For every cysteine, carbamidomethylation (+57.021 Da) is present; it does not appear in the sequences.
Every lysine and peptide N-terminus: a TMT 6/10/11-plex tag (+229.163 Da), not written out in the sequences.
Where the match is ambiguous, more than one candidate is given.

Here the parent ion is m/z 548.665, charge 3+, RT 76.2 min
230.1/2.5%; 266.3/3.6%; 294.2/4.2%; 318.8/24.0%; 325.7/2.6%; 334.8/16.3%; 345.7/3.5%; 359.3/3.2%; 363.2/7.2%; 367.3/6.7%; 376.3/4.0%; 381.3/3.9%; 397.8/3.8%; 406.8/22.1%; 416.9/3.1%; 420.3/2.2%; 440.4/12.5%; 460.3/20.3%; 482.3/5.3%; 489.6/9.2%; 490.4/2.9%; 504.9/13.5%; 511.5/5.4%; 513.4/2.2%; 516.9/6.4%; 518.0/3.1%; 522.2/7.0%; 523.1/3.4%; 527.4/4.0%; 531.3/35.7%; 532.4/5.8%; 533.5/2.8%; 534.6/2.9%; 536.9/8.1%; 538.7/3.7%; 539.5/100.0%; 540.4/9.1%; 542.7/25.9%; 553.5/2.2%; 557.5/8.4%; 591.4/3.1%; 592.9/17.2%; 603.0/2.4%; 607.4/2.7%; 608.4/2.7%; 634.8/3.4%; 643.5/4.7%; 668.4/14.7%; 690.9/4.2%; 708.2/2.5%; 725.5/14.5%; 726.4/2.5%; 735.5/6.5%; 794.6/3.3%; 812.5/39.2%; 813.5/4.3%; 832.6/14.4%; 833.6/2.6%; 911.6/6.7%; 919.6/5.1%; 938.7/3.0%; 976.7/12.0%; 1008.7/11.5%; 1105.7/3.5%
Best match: PLVPPVSGHATIAR
ID confidence: firm
PTMs: only the fixed ones
Formula: C72[13C]4H127N20[15N]O19
Theoretical neutral mass: 1642.9722 Da
Share of listed intensity explained: 78%
Bonds covered: 11 of 13
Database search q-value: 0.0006
Measured neutral mass: 1642.973 Da
Stretches of unproven order: P1-L2, I12-A13
Peak identities: b(3) at 539.5; y(8) at 812.5; y(5) at 531.3; precursor-H2O+++ at 542.7; b(4)++ at 318.8; y(8)++ at 406.8; y(4) at 460.3; b(10)++ at 592.9; y(6)++ at 334.8; y(6) at 668.4; y(7) at 725.5; b(6) at 832.6; y(10)++ at 504.9; b(2) at 440.4; b(8) at 976.7; y(10) at 1008.7; b(3) isotope at 540.4; b(9)++ at 557.5; y(9) at 911.6; b(13)++ at 735.5; y(5) isotope at 532.4; a(3) at 511.5; b(7) at 919.6; b(11)++ at 643.5; y(8) isotope at 813.5; y(11) at 1105.7; y(3) at 359.3; b(6) isotope at 833.6; y(7) isotope at 726.4; y(12)++ at 603.0; y(5)-H2O at 513.4; y(11)++ at 553.5

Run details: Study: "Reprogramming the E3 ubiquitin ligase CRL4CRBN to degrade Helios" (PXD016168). Species: Homo sapiens. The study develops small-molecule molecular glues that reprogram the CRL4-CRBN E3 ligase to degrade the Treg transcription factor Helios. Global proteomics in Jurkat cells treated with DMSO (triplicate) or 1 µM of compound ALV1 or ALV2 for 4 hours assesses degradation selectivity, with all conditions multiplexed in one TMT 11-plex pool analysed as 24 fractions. Experimental condition: run type: fraction series; strain: Jurkat; material: cells; health: T-cell acute lymphoblastic leukemia cell line; time: 4 hours; tmt channels: vehicle (DMSO) x3, ALV1 1 µM, ALV2 1 µM; fraction: 19. Protein cleavage by trypsin. Spectra were acquired by CID fragmentation; the instrument was Orbitrap Fusion Lumos. The fragment scans are low resolution (about ±0.5 m/z).